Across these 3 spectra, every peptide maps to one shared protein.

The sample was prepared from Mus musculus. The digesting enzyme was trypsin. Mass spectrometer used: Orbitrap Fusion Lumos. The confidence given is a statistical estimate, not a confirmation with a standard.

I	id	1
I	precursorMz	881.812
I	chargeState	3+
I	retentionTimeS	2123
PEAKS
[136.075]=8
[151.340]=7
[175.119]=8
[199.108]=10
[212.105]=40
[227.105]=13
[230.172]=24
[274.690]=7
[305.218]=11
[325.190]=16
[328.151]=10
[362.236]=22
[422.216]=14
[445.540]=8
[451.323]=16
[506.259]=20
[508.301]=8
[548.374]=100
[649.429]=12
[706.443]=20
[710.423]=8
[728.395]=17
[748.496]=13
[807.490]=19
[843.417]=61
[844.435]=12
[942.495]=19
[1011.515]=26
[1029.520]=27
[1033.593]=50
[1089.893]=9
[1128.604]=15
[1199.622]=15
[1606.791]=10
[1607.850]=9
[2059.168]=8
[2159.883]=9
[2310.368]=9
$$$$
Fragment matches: 199.11 [TP internal] | 212.11 [PN internal] | 227.11 [PE internal] | 274.69 [y2++] | 325.19 [PNI internal] | 328.15 [PET internal] | 362.24 [b1+] | 451.32 [y1+] | 548.37 [y2+] | 649.43 [y3+] | 706.44 [y4+] | 728.40 [b5+] | 807.49 [y5+] | 843.42 [b6+] | 942.50 [b7+] | 1011.52 [b8-H2O+] | 1029.52 [b8+] | 1033.59 [y7+] | 1128.60 [b9+] | 1199.62 [b10+]
Call: [TMTpro]-GPPGDDVSVASPNIPETGTPK[TMTpro] (confidence 0.99)

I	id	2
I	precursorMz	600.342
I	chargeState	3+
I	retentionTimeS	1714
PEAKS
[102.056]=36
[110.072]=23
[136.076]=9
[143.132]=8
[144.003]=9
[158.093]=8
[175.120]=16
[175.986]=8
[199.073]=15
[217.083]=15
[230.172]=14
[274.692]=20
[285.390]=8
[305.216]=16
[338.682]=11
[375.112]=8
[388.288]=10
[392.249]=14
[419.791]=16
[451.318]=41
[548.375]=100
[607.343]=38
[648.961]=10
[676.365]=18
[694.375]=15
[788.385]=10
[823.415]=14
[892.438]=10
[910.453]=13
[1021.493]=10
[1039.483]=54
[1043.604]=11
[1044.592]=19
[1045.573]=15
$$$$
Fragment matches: 102.06 [immonium E] | 199.07 [SE-H2O internal] | 217.08 [SE internal] | 274.69 [y2++] | 305.22 [whole tag] | 392.25 [b1+] | 451.32 [y1+] | 548.38 [y2+] | 607.34 [b3+] | 676.37 [b4-H2O+] | 694.38 [b4+] | 823.42 [b5+] | 892.44 [b6-H2O+] | 910.45 [b6+] | 1021.49 [b7-H2O+] | 1039.48 [b7+]
Call: [TMTpro]-SSQSESEIVPK[TMTpro] (confidence 0.99)

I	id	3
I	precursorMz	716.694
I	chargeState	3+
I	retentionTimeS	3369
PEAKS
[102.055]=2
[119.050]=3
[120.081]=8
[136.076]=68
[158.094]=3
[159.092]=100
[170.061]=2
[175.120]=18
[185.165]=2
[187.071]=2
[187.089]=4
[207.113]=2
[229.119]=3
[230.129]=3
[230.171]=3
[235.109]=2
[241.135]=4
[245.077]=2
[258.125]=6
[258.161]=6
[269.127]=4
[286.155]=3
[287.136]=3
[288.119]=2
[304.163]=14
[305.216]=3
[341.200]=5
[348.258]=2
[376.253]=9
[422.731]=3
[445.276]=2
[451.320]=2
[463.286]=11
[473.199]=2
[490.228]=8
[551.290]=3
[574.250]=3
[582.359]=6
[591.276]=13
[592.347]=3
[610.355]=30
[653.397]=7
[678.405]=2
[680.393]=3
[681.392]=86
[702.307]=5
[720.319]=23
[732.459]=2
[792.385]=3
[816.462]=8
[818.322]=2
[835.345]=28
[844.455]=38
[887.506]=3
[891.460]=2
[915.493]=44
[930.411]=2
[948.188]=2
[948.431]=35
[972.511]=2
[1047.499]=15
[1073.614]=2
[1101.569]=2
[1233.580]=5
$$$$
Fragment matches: 102.06 [immonium E] | 120.08 [immonium F] | 136.08 [immonium Y] | 158.09 [y1-NH3+] | 159.09 [immonium W] | 175.12 [y1+] | 187.07 [GE internal] | 207.11 [SF-CO internal] | 229.12 [LD internal] | 230.13 [AW-CO internal] | 235.11 [SF internal] | 245.08 [DE internal] | 258.13 [AW internal] | 286.16 [y2-H2O+] | 287.14 [y2-NH3+] | 288.12 [ETG internal] | 304.16 [y2+] | 305.22 [whole tag] | 348.26 [a1+] | 376.25 [b1+] | 445.28 [b2-H2O+] | 463.29 [b2+] | 473.20 [y4-NH3+] | 490.23 [y4+] | 574.25 [y5-NH3+] | 582.36 [a3+] | 591.28 [y5+] | 592.35 [b3-H2O+] | 610.36 [b3+] | 653.40 [a4+] | 681.39 [b4+] | 702.31 [y6-H2O+] | 720.32 [y6+] | 816.46 [a5+] | 818.32 [y7-NH3+] | 835.35 [y7+] | 844.46 [b5+] | 915.49 [b6+] | 948.43 [y8+] | 1047.50 [y9+] | 1101.57 [b7+] | 1233.58 [y10+]
Call: [TMTpro]-ASFAYAWVLDETGEER (confidence 0.99)

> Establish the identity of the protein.
HBS1-like protein (Hbs1l, Q69ZS7).

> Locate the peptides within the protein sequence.
SSQSESEIVPK (147-157), GPPGDDVSVASPNIPETGTPK (192-212), ASFAYAWVLDETGEER (303-318).

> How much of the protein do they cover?
48 of 682 residues covered (7%).